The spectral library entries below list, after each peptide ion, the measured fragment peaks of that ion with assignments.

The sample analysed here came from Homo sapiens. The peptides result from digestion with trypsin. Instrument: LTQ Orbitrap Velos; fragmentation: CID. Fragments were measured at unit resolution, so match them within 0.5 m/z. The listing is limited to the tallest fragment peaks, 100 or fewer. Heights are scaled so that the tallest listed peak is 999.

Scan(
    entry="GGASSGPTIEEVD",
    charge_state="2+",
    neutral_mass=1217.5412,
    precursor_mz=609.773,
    masses=[183.05,186.24,196.90,233.14,234.28,248.89,279.20,307.27,312.29,321.46,340.20,341.27,342.32,344.22,355.05,358.14,360.23,362.15,363.09,415.52,417.34,463.53,466.72,473.35,480.21,491.21,492.16,493.66,494.44,496.47,497.85,504.32,511.78,515.45,516.40,525.31,526.07,529.27,530.11,534.31,543.30,544.17,550.62,553.82,561.18,575.09,581.21,586.07,586.84,591.53,592.14,597.48,600.37,601.17,613.53,614.96,645.44,672.39,692.60,693.62,695.79,701.54,703.96,710.39,711.56,726.61,727.67,728.40,729.30,731.58,741.55,744.46,746.79,758.44,765.53,767.61,779.92,780.54,782.44,791.50,795.46,801.44,802.43,803.42,856.12,857.63,859.25,860.40,900.20,946.47,947.64,968.71,986.54,987.68,997.62,1015.36,1067.14,1085.56,1086.52,1123.55],
    heights=[23,23,25,50,24,28,21,42,50,22,138,33,23,30,36,76,107,96,33,55,85,28,29,35,79,808,44,80,38,55,23,28,54,26,31,176,29,180,27,507,828,83,29,37,32,56,71,43,87,153,383,57,55,352,40,27,42,51,146,22,27,26,38,284,97,26,27,999,154,48,25,31,45,31,24,23,31,21,60,59,32,28,47,29,27,200,117,39,81,101,35,36,508,117,28,21,23,214,135,34],
    ann=["","b3","","y2","","","","","","","","","","y3-H2O","","","b5","y3","y3 isotope","","b6","","","","","y4","y4 isotope","","","","","","","","","","","","","","","","","","","","","","","","","","","prec-H2O^2","","","","","","","","","","b9-H2O","b9-H2O isotope","","","b9","b9 isotope","","","","","","","","","","","","","","y7","y7 isotope","","","","","","y9","y9 isotope","","b11","b11 isotope","","","","b12","",""]
)
Chance of being right: 0.99

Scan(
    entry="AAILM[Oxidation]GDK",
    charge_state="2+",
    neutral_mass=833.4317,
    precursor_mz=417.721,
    masses=[129.06,143.21,158.01,175.15,187.24,199.10,203.24,211.25,215.08,227.10,228.20,231.10,233.18,237.39,256.15,256.98,280.13,284.23,288.30,289.23,319.14,329.16,339.43,340.32,341.42,345.34,346.68,347.30,348.22,350.76,359.18,369.25,370.23,372.03,373.24,374.34,382.49,385.88,387.09,388.56,389.22,390.14,394.43,395.58,396.88,397.99,399.40,400.24,401.17,402.27,403.40,404.30,405.59,408.84,411.35,412.32,429.92,439.46,448.47,452.45,453.51,466.19,467.46,480.38,483.36,487.12,488.08,493.77,505.25,507.61,508.92,510.12,511.31,512.08,516.34,517.32,519.31,540.78,544.64,561.03,570.46,571.47,573.42,574.53,579.37,580.34,588.06,604.47,617.52,618.60,619.56,620.45,633.46,688.35,689.32,692.40,693.54,720.60,763.61,764.72],
    heights=[29,119,39,52,38,170,61,72,29,114,39,42,31,30,248,35,35,64,46,29,148,29,33,28,78,37,999,294,60,27,38,132,30,28,34,38,160,102,39,27,79,52,50,71,130,28,214,116,34,116,42,46,50,533,153,63,28,28,38,28,27,339,95,32,31,43,70,37,36,30,35,30,399,68,180,30,28,32,29,310,31,30,76,36,811,224,39,38,29,35,91,51,44,64,31,796,295,28,49,29],
    ann=["","b2","","","","","","","","","","","","","b3","","","","","","y3","","","","","","y6^2","","","","","b4","b4 isotope","","","","y7^2","","","","","","","","","","","","","","","","","prec-H2O^2","","","","","","","","y4","","","","","","","","","","","","","b5","b5 isotope","","","","","","","b6","b6 isotope","y5","y5 isotope","","","","","","","","b7","b7 isotope","y6","y6 isotope","","",""]
)
Chance of being right: 0.99